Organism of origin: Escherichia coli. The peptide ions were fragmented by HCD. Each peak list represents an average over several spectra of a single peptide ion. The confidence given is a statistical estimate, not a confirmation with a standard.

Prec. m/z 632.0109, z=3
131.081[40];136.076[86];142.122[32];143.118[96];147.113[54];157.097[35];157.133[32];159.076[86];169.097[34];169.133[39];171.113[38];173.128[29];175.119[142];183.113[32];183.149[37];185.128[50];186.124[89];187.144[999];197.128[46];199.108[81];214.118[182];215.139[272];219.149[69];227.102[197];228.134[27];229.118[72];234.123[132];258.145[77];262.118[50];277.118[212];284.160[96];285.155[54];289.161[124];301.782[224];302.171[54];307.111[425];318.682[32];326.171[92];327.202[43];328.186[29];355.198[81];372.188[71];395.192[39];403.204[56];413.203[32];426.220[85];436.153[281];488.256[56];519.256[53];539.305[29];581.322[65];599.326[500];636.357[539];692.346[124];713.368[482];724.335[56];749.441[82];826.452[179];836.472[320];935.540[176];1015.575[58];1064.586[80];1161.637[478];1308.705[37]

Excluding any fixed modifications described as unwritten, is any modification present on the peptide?
None.

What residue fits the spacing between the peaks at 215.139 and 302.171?
Gap 87.032: serine (S), residue mass 87.032.

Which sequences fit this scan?
TLSAVNFPEVSLPLHGGR
Match confidence: 99%

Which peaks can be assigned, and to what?
131.08 → int SA-CO
143.12 → int AV-CO
159.08 → int SA
171.11 → int AV
175.12 → y1
186.12 → int VN-CO
187.14 → a2
197.13 → b2-H2O
199.11 → int PE-CO
214.12 → int VN
215.14 → b2
227.10 → int PE
229.12 → int EV
234.12 → int NF-CO
258.15 → int SAV
262.12 → int NF
284.16 → b3-H2O
285.16 → int AVN
289.16 → y3
302.17 → b3
318.68 → y6++
326.17 → int PEV
355.20 → b4-H2O
372.19 → int SAVN
413.20 → int PEVS
426.22 → y4
539.31 → y5
581.32 → y11++
636.36 → y6
749.44 → y7
836.47 → y8
935.54 → y9
1064.59 → y10
1161.64 → y11
1308.71 → y12

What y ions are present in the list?
y1, y3, y4, y5, y6, y7, y8, y9, y10, y11 and y12.

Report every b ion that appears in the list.
b2 and b3.